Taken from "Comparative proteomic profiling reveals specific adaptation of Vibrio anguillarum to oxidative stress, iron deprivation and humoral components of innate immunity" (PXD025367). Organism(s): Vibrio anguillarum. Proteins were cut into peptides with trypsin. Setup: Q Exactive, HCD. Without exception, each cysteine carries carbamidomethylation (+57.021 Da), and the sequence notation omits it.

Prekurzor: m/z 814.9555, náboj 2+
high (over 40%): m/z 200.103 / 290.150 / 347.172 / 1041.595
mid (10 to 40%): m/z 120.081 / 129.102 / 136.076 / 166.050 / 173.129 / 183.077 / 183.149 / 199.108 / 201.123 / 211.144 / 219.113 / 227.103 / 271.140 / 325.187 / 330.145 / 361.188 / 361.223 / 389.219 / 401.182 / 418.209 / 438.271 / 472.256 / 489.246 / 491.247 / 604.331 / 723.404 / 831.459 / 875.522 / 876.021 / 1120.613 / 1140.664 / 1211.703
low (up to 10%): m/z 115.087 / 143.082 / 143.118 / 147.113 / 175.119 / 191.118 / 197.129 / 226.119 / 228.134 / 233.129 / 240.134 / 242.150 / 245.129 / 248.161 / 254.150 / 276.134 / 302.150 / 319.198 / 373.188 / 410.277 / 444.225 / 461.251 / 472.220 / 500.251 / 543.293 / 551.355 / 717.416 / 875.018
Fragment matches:
| m/z | ion |
|---|---|
| 147.11 | y1 +K |
| 248.16 | y2 +T |
| 319.20 | y3 +A |
| 491.25 | y5 +GD |
| 604.33 | y6 +L |
| 717.42 | y7 +L |
| 831.46 | y8 +N |
| 1041.60 | y10 +PL |
| 1140.66 | y11 +V |
| 1211.70 | y12 +A |
| 200.10 | b2 +AQ |
| 347.17 | b3 +F |
| 418.21 | b4 +A |
| 489.25 | b5 +A |
| 129.10 | y1-18 |
| 183.08 | b2-17 |
| 330.15 | b3-17 |
| 401.18 | b4-17 |
| 472.22 | b5-17 |
| 461.25 | a5 |
| 115.09 | internal-AA-28 |
| 143.08 | internal-AA |
| 183.15 | internal-PL-28 |
| 191.12 | internal-FA-28 |
| 197.13 | internal-VP |
| 211.14 | internal-PL |
| 219.11 | internal-FA |
| 228.13 | internal-LN |
| 242.15 | internal-AAV |
| 276.13 | internal-QF |
| 290.15 | internal-FAA |
| 325.19 | internal-PLN |
| 389.22 | internal-FAAV |
| 438.27 | internal-PLNL |
| 551.36 | internal-PLNLL |
| 120.08 | F immonium |
Best candidate: AQFAAVPLNLLGDATK (confidence 0.99)
Mods: none | Molecular formula: C74H121N19O22 | Calculated monoisotopic mass: 1627.8934 Da | Cleavages seen: 12 of 15 | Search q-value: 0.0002 | Neutral mass: 1627.896 Da | Residues whose order the peaks leave open: A1-Q2, P7-L8, G12-D13